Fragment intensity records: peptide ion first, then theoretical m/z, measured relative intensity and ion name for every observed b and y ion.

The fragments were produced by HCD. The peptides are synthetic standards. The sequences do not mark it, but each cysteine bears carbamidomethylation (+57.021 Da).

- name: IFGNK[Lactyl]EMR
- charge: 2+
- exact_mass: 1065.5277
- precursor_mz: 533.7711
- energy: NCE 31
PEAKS
175.119=0.326 (y1)
261.160=0.139 (b2)
306.159=0.126 (y2)
318.181=0.023 (b3)
375.184=0.027 (y5^2)
381.195=0.014 (b6^2)
403.695=0.014 (y6^2)
432.224=0.013 (b4)
435.202=0.070 (y3)
477.229=0.155 (y7^2)
635.318=0.099 (y4)
749.361=0.128 (y5)
806.383=1.000 (y6)
892.423=0.005 (b7)
953.451=0.394 (y7)

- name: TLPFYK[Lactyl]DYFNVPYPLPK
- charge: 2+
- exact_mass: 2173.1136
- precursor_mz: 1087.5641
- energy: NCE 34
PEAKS
147.113=0.606 (y1)
215.139=0.309 (b2)
244.166=1.000 (y2)
312.192=0.268 (b3)
454.302=0.477 (y4)
617.366=0.199 (y5)
714.419=0.484 (y6)
909.443=0.141 (b14^2)
980.498=0.237 (y15^2)
1352.688=0.182 (y11)
1552.805=0.215 (y12)
1720.826=0.561 (b13)

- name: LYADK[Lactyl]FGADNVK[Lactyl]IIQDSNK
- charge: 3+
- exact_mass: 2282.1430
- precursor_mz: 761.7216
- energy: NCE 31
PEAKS
131.081=0.037 (y2^2)
147.113=0.262 (y1)
232.111=0.024 (y4^2)
261.156=0.216 (y2)
277.155=0.306 (b2)
296.140=0.023 (y5^2)
348.188=0.374 (y3)
348.192=0.374 (b3)
352.682=0.017 (y6^2)
463.215=0.617 (y4)
463.219=0.617 (b4)
509.282=0.094 (y8^2)
527.248=0.047 (b9^2)
558.817=0.029 (y9^2)
584.269=0.003 (b10^2)
591.273=0.655 (y5)
633.804=0.024 (b11^2)
663.335=0.176 (b5)
673.352=0.008 (y11^2)
704.357=0.917 (y6)
733.862=0.024 (b12^2)
790.404=0.040 (b13^2)
810.403=0.141 (b6)
810.915=0.012 (y14^2)
817.441=1.000 (y7)
867.425=0.081 (b7)
938.462=0.101 (b8)
968.487=0.007 (y16^2)
968.489=0.007 (b16^2)
1017.557=0.475 (y8)
1053.489=0.079 (b9)
1085.537=0.034 (y18^2)
1116.626=0.055 (y9)
1167.532=0.090 (b10)
1230.669=0.006 (y10)
1266.600=0.242 (b11)
1345.696=0.022 (y11)
1466.716=0.023 (b12)

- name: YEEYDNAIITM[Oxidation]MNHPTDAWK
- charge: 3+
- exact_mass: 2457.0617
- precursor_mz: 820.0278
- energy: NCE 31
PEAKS
147.113=0.974 (y1)
260.132=0.027 (y4^2)
293.113=1.000 (b2)
333.192=0.195 (y2)
359.182=0.140 (y6^2)
404.229=0.243 (y3)
422.156=0.414 (b3)
484.733=0.052 (y8^2)
700.246=0.114 (b5)
717.357=0.495 (y6)
730.837=0.475 (y12^2)
814.289=0.041 (b6)
822.897=0.142 (y14^2)
854.416=0.244 (y7)
879.919=0.202 (y15^2)
968.458=0.157 (y8)
998.410=0.020 (b8)
1018.964=0.033 (y17^2)
1099.499=0.082 (y9)
1111.494=0.068 (b9)
1347.582=0.206 (y11)
1460.666=0.136 (y12)

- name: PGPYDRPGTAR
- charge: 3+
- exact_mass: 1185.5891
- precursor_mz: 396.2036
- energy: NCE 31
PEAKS
155.081=0.159 (b2)
174.106=0.002 (y3^2)
175.119=0.068 (y1)
246.156=0.004 (y2)
251.143=0.014 (y5^2)
252.134=0.005 (b3)
329.193=0.125 (y6^2)
343.666=0.015 (b6^2)
347.204=0.006 (y3)
386.707=0.061 (y7^2)
392.193=0.001 (b7^2)
404.225=0.008 (y4)
415.198=0.006 (b4)
468.238=0.138 (y8^2)
501.278=0.073 (y5)
506.746=0.002 (b10^2)
516.765=0.495 (y9^2)
530.225=0.004 (b5)
545.275=1.000 (y10^2)
657.379=0.003 (y6)
686.326=0.001 (b6)
935.469=0.001 (y8)

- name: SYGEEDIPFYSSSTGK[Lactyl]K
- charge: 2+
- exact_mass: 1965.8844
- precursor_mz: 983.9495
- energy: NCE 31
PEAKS
147.113=0.204 (y1)
251.103=0.093 (b2)
308.124=0.075 (b3)
347.229=0.118 (y2)
404.250=0.057 (y3)
437.167=0.042 (b4)
465.232=0.024 (y8^2)
505.298=0.101 (y4)
566.209=0.171 (b5)
587.293=0.109 (y10^2)
592.330=0.112 (y5)
643.835=0.034 (y11^2)
679.362=0.118 (y6)
681.236=0.185 (b6)
766.394=0.224 (y7)
794.320=0.185 (b7)
830.391=0.009 (y14^2)
929.457=0.107 (y8)
1076.526=0.050 (y9)
1173.579=1.000 (y10)
1201.505=0.046 (b10)
1286.663=0.012 (y11)
1401.690=0.036 (y12)
1716.796=0.051 (y15)

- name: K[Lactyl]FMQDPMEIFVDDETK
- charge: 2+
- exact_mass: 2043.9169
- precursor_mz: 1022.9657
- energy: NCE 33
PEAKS
147.113=0.315 (y1)
248.160=0.634 (y2)
492.230=0.636 (y4)
607.257=0.997 (y5)
706.325=0.615 (y6)
853.394=1.000 (y7)
966.478=0.530 (y8)
1095.520=0.298 (y9)
1339.606=0.970 (b10)

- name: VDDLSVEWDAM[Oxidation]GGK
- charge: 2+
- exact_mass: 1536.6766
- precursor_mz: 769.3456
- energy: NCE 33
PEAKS
147.113=0.431 (y1)
204.134=0.046 (y2)
215.103=0.235 (b2)
261.156=0.129 (y3)
330.130=1.000 (b3)
408.191=0.140 (y4)
443.214=0.049 (b4)
479.228=0.224 (y5)
530.246=0.157 (b5)
594.255=0.281 (y6)
780.334=0.304 (y7)
909.377=0.491 (y8)
944.436=0.264 (b8)
1008.445=0.229 (y9)
1095.478=0.346 (y10)
1208.562=0.076 (y11)
1323.589=0.047 (y12)

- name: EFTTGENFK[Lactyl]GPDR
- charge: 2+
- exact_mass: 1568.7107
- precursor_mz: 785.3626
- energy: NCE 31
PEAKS
175.119=0.581 (y1)
277.118=0.311 (b2)
378.166=0.064 (b3)
387.199=0.241 (y3)
396.206=0.020 (y6^2)
444.220=1.000 (y4)
453.227=0.081 (y7^2)
536.235=0.027 (b5)
546.259=0.052 (y9^2)
596.783=0.072 (y10^2)
644.336=0.365 (y5)
665.278=0.026 (b6)
791.405=0.254 (y6)
905.448=0.382 (y7)
1034.490=0.029 (y8)
1091.512=0.161 (y9)
1293.607=0.013 (y11)

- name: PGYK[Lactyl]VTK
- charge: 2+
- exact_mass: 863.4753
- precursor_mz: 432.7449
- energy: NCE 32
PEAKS
147.113=0.674 (y1)
155.081=0.419 (b2)
248.160=0.336 (y2)
259.634=0.029 (b4^2)
318.145=0.140 (b3)
347.229=0.150 (y3)
355.708=0.034 (y5^2)
359.692=0.118 (b6^2)
384.219=0.011 (y6^2)
518.261=0.664 (b4)
547.345=0.120 (y4)
617.329=0.254 (b5)
710.408=0.283 (y5)
718.377=0.108 (b6)
767.430=1.000 (y6)

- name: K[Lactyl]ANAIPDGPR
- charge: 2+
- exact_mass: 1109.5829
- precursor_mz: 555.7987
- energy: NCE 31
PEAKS
175.119=0.133 (y1)
271.140=0.009 (y5^2)
272.160=0.329 (b2)
329.193=0.614 (y3)
386.203=0.256 (b3)
444.220=0.035 (y4)
457.241=0.354 (b4)
541.273=1.000 (y5)
570.325=0.091 (b5)
654.357=0.161 (y6)
725.394=0.199 (y7)
782.404=0.010 (b7)
839.426=0.566 (b8)
839.437=0.566 (y8)
910.474=0.228 (y9)
936.479=0.002 (b9)

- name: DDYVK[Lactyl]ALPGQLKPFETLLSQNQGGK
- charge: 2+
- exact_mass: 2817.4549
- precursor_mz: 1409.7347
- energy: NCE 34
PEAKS
261.156=0.319 (y3)
394.124=1.000 (b3)
493.193=0.318 (b4)
503.257=0.297 (y5)
693.309=0.290 (b5)
718.348=0.416 (y7)
764.346=0.331 (b6)
1418.727=0.338 (y13)

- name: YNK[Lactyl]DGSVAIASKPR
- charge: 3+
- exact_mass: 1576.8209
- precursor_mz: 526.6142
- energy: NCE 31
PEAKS
272.172=0.287 (y2)
278.114=0.225 (b2)
279.672=0.139 (y5^2)
325.643=0.008 (b5^2)
336.214=0.148 (y6^2)
371.732=0.088 (y7^2)
400.267=0.107 (y3)
418.693=0.024 (b7^2)
421.266=0.108 (y8^2)
454.211=0.064 (b8^2)
464.782=0.080 (y9^2)
478.230=0.099 (b3)
487.299=0.578 (y4)
493.293=0.255 (y10^2)
546.272=0.004 (b10^2)
550.807=0.265 (y11^2)
558.336=1.000 (y5)
593.257=0.032 (b4)
650.278=0.027 (b5)
650.865=0.219 (y12^2)
671.420=0.471 (y6)
702.362=0.005 (b13^2)
707.886=0.173 (y13^2)
737.310=0.045 (b6)
742.457=0.446 (y7)
836.378=0.071 (b7)
841.525=0.014 (y8)
907.416=0.093 (b8)
928.557=0.027 (y9)
985.579=0.096 (y10)
1100.606=0.104 (y11)

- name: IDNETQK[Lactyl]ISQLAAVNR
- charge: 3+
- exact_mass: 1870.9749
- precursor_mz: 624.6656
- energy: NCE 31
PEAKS
175.119=1.000 (y1)
229.118=0.300 (b2)
265.656=0.021 (y5^2)
289.162=0.198 (y2)
451.217=0.126 (b7^2)
459.267=0.553 (y4)
530.305=0.726 (y5)
551.275=0.307 (b9^2)
573.251=0.244 (b5)
586.343=0.037 (y10^2)
643.389=0.352 (y6)
650.373=0.020 (y11^2)
701.310=0.237 (b6)
742.883=0.026 (b13^2)
765.418=0.038 (y13^2)
771.447=0.241 (y7)
792.417=0.084 (b14^2)
822.439=0.042 (y14^2)
858.479=0.298 (y8)
901.426=0.125 (b7)
971.563=0.048 (y9)
1014.510=0.034 (b8)
1171.679=0.011 (y10)